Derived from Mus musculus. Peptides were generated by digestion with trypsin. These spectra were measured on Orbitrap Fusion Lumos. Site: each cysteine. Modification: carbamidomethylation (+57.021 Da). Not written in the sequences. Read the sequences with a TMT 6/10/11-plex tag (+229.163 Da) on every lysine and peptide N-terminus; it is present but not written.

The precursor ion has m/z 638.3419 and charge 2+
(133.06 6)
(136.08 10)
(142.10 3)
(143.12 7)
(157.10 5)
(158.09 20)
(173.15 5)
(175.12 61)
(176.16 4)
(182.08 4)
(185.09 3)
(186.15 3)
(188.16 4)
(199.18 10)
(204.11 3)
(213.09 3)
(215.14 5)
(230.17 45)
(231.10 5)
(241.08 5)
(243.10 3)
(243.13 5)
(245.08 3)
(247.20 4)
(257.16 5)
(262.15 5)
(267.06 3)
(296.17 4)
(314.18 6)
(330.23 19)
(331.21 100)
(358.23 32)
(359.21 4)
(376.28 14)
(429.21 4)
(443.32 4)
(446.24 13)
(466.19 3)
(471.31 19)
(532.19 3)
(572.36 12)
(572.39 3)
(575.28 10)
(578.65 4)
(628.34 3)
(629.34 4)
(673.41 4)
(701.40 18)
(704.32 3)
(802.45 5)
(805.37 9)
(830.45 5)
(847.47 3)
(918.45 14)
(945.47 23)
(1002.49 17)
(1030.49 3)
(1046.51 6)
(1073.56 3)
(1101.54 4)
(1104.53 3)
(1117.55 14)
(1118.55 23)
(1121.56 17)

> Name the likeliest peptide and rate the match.
- QLTEEDGVR (confidence 99%)

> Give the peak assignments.
175.12	y1
331.21	y3
446.24	y4
575.28	y5
704.32	y6
805.37	y7
918.45	y8
358.23	b1
471.31	b2
572.36	b3
701.40	b4
830.45	b5
945.47	b6
1002.49	b7
158.09	y1-NH3
257.16	y2-NH3
314.18	y3-NH3
429.21	y4-NH3
330.23	a1
443.32	a2
673.41	a4
802.45	a5
629.34	prec-H2O(2+)
157.10	internal GV
213.09	internal TE-H2O
215.14	internal LT
231.10	internal TE
245.08	internal ED
230.17	whole tag

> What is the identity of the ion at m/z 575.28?
That's y5 at m/z 575.28, in other words the last 5 residues (EDGVR), charge 1+.

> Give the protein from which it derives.
Acetyl-CoA carboxylase 1 (Acaca, Q5SWU9), residues 2276 to 2284.

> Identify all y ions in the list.
y1, y3, y4, y5, y6, y7 and y8.

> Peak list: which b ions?
b1, b2, b3, b4, b5, b6 and b7.